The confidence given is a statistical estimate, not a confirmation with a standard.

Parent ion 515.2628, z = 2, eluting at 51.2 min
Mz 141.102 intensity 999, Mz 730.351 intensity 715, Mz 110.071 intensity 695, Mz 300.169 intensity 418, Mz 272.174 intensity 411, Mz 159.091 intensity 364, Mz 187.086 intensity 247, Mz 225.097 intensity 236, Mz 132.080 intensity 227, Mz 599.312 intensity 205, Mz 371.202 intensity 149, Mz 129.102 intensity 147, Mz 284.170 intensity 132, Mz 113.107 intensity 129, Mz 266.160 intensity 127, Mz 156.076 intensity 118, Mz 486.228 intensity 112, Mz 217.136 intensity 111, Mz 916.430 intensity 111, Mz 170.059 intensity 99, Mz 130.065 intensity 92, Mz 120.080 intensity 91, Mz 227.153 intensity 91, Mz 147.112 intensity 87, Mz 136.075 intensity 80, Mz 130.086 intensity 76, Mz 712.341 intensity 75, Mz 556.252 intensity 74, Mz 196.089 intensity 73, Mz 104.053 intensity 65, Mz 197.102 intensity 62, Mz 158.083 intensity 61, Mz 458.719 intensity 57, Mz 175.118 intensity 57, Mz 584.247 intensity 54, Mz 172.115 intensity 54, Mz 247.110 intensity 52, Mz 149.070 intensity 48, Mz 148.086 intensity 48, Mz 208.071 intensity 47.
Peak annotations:
- 730.351: y6
- 110.071: immonium H
- 300.169: b2
- 272.174: a2
- 159.091: immonium W
- 225.097: int SH
- 599.312: y5
- 371.202: y3
- 129.102: y1-H2O
- 284.170: y2
- 266.160: y2-H2O
- 486.228: y4
- 916.430: y7
- 147.112: y1
- 130.086: y1-NH3
- 712.341: y6-H2O
- 104.053: immonium M
- 197.102: int SH-CO
- 458.719: y7++
Best candidate: LWMIDSHK, probability 0.99
Theoretical neutral mass: 1028.5113 Da | Bond coverage: 7 of 7 | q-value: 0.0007 | Order taken from the database: none

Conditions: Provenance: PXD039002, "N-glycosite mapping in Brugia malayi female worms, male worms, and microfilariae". In terms of species, the sample is from Brugia malayi. The sample: material: microfilariae; time: microfilariae; treatment: PNGase F deglycosylation in 18O water; extract: total tryptic peptides (no enrichment). Proteins were proteolysed with trypsin. How were the spectra acquired? On Q Exactive, using HCD.